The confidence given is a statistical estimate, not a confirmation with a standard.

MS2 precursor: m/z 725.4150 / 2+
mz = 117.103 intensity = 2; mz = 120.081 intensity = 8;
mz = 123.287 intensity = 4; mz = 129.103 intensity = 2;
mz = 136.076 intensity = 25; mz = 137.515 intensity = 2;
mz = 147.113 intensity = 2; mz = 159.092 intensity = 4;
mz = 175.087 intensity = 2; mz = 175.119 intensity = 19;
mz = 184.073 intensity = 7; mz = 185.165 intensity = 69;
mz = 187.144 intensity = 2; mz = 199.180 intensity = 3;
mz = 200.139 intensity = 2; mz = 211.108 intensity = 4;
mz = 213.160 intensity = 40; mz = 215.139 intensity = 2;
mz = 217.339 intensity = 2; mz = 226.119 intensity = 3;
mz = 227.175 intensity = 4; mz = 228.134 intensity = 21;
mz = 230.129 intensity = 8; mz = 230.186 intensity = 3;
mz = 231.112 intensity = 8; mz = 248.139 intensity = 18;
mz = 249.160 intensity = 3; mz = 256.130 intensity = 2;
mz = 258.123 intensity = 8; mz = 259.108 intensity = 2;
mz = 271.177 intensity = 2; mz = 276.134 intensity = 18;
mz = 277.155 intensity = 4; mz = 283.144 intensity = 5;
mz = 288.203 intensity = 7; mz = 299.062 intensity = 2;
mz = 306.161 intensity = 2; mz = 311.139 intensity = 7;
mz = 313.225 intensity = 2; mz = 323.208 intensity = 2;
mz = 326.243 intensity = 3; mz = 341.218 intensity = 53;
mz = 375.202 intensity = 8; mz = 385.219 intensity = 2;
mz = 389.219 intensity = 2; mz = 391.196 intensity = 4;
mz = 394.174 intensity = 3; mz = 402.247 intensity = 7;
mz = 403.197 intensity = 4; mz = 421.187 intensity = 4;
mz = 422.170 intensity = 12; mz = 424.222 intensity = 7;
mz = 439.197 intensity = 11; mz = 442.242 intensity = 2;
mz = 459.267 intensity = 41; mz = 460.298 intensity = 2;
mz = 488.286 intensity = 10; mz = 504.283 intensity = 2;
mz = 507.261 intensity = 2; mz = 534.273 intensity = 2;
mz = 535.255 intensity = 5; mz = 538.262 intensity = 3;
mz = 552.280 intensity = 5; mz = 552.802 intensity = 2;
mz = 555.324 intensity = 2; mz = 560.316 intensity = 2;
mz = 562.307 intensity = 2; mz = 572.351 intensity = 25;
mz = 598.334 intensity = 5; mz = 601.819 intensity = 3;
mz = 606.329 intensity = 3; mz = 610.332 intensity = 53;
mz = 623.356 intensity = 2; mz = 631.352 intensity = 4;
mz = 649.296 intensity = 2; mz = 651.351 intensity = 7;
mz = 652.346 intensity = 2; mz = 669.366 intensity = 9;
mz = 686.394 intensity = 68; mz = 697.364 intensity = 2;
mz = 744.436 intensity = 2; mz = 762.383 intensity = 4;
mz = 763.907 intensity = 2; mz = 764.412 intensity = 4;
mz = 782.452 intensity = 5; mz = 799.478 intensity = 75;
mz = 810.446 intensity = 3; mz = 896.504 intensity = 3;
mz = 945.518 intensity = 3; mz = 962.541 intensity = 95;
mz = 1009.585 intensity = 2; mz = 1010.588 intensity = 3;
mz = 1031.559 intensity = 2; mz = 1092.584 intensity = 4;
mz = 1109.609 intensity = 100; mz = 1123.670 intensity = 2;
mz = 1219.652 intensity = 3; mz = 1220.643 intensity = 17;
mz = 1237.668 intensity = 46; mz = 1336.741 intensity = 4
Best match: IVQFYLNLGNIR, very strong, 99%
Modified residues: none; Calculated mass: 1448.8140 Da; Matched intensity: 79%; Backbone bonds with an ion: 11 of 11; Measured neutral mass: 1448.815 Da; Order not fixed by the main ion series: none
Labelled peaks:
ion	m/z
F immonium	120.081
Y immonium	136.076
y1	175.119
a2	185.165
internal VQ-CO	200.139
b2	213.160
internal VQ	228.134
internal QF-CO	248.139
internal YL-CO	249.160
y2-NH3	271.177
internal QF	276.134
internal YL	277.155
internal FY-CO	283.144
y2	288.203
internal FY	311.139
a3	313.225
b3-H2O	323.208
b3	341.218
internal VQF	375.202
y3-NH3	385.219
internal YLN	391.196
y3	402.247
internal FYL	424.222
internal QFY	439.197
y4-NH3	442.242
y4	459.267
b4	488.286
internal YLNL	504.283
internal VQFY	538.262
internal QFYL	552.280
y5-NH3	555.324
y5	572.351
a5	623.356
b5	651.351
y6-NH3	669.366
y6	686.394
y7-NH3	782.452
y7	799.478
y8-NH3	945.518
y8	962.541
b9-NH3	1031.559
y9-NH3	1092.584
y9	1109.609
y10-NH3	1220.643
y10	1237.668
y11	1336.741

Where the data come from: Organism: Phaffia rhodozyma. The sample: strain: CBS 6938; genotype: wild type; material: cells; time: 12 h culture; extract: K-ε-GG ubiquitin remnant peptide enrichment. The protease here was trypsin. For these measurements the instrument was Q Exactive HF-X and fragmentation was done by HCD.